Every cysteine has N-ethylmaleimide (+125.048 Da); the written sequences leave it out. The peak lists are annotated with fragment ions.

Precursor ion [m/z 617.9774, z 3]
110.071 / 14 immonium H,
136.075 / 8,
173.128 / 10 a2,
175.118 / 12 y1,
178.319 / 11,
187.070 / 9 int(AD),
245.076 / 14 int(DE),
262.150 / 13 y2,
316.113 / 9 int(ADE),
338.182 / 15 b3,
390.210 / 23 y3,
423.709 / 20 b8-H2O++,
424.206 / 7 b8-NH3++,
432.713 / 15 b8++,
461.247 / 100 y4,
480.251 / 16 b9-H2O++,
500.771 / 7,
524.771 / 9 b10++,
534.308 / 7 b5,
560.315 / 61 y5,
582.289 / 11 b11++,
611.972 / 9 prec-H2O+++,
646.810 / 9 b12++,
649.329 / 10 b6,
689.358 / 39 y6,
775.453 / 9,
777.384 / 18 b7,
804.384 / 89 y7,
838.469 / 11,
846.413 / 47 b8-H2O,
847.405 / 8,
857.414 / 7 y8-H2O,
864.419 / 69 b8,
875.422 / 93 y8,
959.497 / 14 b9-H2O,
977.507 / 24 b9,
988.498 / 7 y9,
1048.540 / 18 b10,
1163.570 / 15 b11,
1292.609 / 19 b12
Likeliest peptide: SLHPVDQSLADEVAQSR
Probability correct: 99%
Theoretical neutral mass: 1850.9123 Da
Bonds covered: 13 of 16
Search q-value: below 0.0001
Specificity: one end was not made by the enzyme
Residues the ladder does not order: S1-H3, P4-V5

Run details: Species listed for the study: Yarrowia lipolytica and Rhodotorula toruloides. Sample conditions: strain: IFO0880; material: cells; method: label-free data-dependent acquisition, Orbitrap Fusion Lumos. Protease for the digest: trypsin. Fragmentation by HCD.